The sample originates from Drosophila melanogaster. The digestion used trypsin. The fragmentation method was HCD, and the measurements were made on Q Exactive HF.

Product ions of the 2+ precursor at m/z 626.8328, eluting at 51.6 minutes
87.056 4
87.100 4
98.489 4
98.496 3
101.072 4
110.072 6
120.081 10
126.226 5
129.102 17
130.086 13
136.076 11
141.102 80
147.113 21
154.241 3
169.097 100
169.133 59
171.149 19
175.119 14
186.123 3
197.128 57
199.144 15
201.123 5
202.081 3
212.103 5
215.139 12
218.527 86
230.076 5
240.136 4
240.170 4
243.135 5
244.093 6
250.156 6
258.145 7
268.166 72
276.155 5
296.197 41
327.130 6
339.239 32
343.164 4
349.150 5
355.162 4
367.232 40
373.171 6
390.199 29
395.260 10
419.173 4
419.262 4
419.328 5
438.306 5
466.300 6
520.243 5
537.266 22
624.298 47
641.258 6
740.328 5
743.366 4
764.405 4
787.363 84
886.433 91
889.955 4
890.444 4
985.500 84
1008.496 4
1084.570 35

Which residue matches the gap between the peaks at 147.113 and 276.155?
The step is 129.042; glutamate (E) has residue mass 129.043 and matches it.

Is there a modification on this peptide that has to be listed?
No modifications to list.

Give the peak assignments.
imm. N at 87.056 | imm. F at 120.081 | y(1)-18 at 129.102 | y(1)-17 at 130.086 | imm. Y at 136.076 | a(2) at 141.102 | y(1) at 147.113 | b(2) at 169.097 | int. PV-28 at 169.133 | int. VV-28 at 171.149 | int. PV at 197.128 | int. VV at 199.144 | a(3) at 240.170 | int. NE at 244.093 | b(3)-18 at 250.156 | y(2)-18 at 258.145 | b(3) at 268.166 | y(2) at 276.155 | int. PVV at 296.197 | a(4) at 339.239 | int. SFN at 349.150 | b(4) at 367.232 | y(3)-17 at 373.171 | y(3) at 390.199 | a(5) at 438.306 | b(5) at 466.300 | y(4)-17 at 520.243 | y(4) at 537.266 | y(5) at 624.298 | y(6) at 787.363 | y(7) at 886.433 | y(8) at 985.500 | y(9) at 1084.570

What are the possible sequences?
1. APVVVYSFNEK: 0.99

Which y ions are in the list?
y1, y2, y3, y4, y5, y6, y7, y8 and y9.